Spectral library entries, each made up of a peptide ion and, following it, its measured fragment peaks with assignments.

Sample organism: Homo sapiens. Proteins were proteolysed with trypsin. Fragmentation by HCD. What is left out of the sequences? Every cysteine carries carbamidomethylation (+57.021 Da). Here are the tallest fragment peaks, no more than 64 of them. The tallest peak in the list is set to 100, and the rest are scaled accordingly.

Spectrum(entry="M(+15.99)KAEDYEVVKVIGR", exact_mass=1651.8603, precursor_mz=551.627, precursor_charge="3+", moz=np.array([102.055, 120.081, 129.102, 136.076, 141.102, 147.113, 175.119, 184.108, 210.330, 210.353, 212.139, 213.159, 228.171, 232.140, 249.159, 276.138, 278.184, 286.151, 286.698, 293.113, 316.114, 336.231, 345.223, 347.175, 385.765, 442.178, 444.293, 497.198, 501.601, 502.617, 505.946, 511.203, 515.273, 518.942, 519.705, 520.206, 524.621, 528.712, 529.211, 530.294, 531.820, 532.314, 542.213, 542.719, 545.623, 545.949, 572.388, 589.333, 591.244, 644.849, 653.854, 671.457, 689.373, 753.426, 753.919, 754.302, 770.523, 819.357, 876.434, 883.351, 899.560, 918.425, 982.416, 1081.485]), RelativeIntensity=np.array([7, 15, 62, 22, 7, 6, 18, 9, 4, 5, 20, 3, 6, 11, 7, 15, 6, 9, 15, 6, 6, 12, 20, 8, 10, 6, 58, 7, 19, 7, 5, 6, 5, 5, 3, 15, 10, 7, 19, 50, 24, 6, 3, 5, 11, 9, 62, 20, 8, 8, 33, 38, 100, 18, 5, 7, 12, 5, 9, 24, 6, 6, 17, 6]), ann=["immonium E", "", "", "immonium Y", "", "", "y1", "", "", "", "b2-CH4SO", "internal VI", "internal VK", "y2", "", "b2", "y5-NH3^2+", "", "y5^2+", "internal YE", "internal AED", "y6^2+", "y3", "b3", "y7^2+", "b7^2+", "y4", "", "", "y13^3+", "", "", "", "", "", "", "", "", "", "prec-CH4SO^3+", "y9^2+", "", "", "", "prec-H2O^3+", "prec-NH3^3+", "y5", "y10^2+", "b5", "y11-H2O^2+", "y11^2+", "y6", "y12^2+", "y13^2+", "", "b6", "y7", "b7-CH4SO", "", "b7", "y8", "b8-CH4SO", "b8", "b9"])
Confidence: very high

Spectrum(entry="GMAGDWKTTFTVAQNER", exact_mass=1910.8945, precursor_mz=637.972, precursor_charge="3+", moz=np.array([113.071, 120.081, 129.102, 132.081, 143.118, 158.093, 159.091, 161.074, 170.060, 173.128, 175.119, 176.107, 187.088, 189.069, 200.103, 201.123, 215.084, 221.128, 231.112, 244.092, 249.123, 260.106, 264.629, 298.155, 304.160, 315.181, 332.160, 401.177, 402.176, 414.142, 418.204, 430.170, 528.251, 529.238, 546.262, 558.265, 561.298, 579.312, 582.261, 600.271, 617.299, 641.304, 647.838, 716.367, 718.362, 732.374, 740.880, 742.349, 817.414, 827.400, 853.407, 862.418, 862.918, 946.463, 948.424, 964.480, 990.472, 1047.520, 1065.530, 1148.571, 1149.555, 1166.577, 1178.520, 1294.676]), RelativeIntensity=np.array([56, 17, 14, 2, 2, 3, 16, 28, 3, 10, 15, 2, 3, 24, 3, 3, 3, 5, 4, 7, 3, 5, 3, 7, 5, 8, 3, 7, 8, 2, 18, 4, 9, 9, 29, 3, 3, 2, 4, 3, 100, 2, 2, 31, 2, 3, 2, 3, 20, 2, 3, 2, 3, 2, 3, 10, 2, 3, 8, 5, 5, 15, 3, 2]), ann=["", "immonium F", "", "", "", "y1-NH3", "immonium W", "a2", "", "internal TV-CO", "y1", "", "", "b2", "internal AQ", "internal TV", "", "internal TF-CO", "internal TF-H2O", "internal NE", "internal TF", "b3", "y4-H2O^2+", "", "y2", "internal WK", "", "y3-NH3", "", "b5-H2O", "y3", "internal AGDW", "y4-H2O", "y4-NH3", "y4", "", "", "", "", "y5-NH3", "y5", "", "y11^2+", "y6", "", "", "y12^2+", "", "y7", "", "", "y15^2+", "y15^2+ isotope", "y8-H2O", "b9", "y8", "", "y9-H2O", "y9", "y10-H2O", "y10-NH3", "y10", "b11-H2O", "y11"])
Confidence: very high